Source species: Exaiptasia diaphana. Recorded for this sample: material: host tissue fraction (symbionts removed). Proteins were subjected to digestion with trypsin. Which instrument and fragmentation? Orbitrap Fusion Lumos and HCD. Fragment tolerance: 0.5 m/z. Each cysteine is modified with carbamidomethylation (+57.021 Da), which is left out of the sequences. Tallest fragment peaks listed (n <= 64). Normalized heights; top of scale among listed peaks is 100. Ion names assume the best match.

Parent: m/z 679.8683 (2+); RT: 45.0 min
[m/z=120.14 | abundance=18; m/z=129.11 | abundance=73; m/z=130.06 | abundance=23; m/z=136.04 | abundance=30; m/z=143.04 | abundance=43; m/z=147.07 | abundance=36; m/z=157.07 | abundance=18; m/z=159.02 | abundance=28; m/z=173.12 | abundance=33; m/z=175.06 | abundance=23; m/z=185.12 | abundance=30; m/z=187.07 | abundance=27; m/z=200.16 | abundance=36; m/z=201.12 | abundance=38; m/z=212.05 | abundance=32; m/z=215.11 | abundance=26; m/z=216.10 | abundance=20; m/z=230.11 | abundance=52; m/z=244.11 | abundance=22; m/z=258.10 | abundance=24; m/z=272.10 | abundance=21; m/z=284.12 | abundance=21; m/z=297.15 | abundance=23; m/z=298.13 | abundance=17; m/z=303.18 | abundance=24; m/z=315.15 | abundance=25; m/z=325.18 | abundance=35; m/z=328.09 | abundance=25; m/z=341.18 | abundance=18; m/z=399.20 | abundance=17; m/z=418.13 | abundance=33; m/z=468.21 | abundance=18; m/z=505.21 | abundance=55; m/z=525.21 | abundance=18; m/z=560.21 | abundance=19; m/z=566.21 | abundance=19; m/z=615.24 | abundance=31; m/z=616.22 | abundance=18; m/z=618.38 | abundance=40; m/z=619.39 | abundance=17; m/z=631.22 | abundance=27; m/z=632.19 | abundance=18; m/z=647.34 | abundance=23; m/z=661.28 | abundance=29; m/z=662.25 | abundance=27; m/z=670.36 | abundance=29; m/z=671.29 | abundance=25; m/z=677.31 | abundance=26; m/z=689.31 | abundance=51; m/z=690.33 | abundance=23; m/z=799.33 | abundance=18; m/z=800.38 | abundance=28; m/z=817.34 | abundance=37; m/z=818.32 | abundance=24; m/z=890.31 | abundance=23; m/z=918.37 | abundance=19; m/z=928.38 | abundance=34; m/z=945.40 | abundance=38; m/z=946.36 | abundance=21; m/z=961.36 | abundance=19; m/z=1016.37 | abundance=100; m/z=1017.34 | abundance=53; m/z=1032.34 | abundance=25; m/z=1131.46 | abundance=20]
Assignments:
* 147.07 = y1
* 303.18 = y3
* 418.13 = y4
* 505.21 = y5
* 618.38 = y6
* 689.31 = y7
* 817.34 = y8
* 945.40 = y9
* 1016.37 = y10
* 143.04 = b2
* 230.11 = b3
* 670.36 = b7
* 129.11 = y1-18
* 799.33 = y8-18
* 800.38 = y8-17
* 212.05 = b3-18
* 325.18 = b4-18
* 525.21 = b6-17
* 315.15 = a4
* 619.39 = y6 iso1
* 690.33 = y7 iso1
* 818.32 = y8 iso1
* 946.36 = y9 iso1
* 1017.34 = y10 iso1
ID: AASIAQQALSN(deam)GVK
How sure: 0.98
Competing matches: none
Calculated mass: 1357.7201 Da
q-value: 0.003
Precursor neutral mass: 1357.722 Da
Stretches of unproven order: G12-V13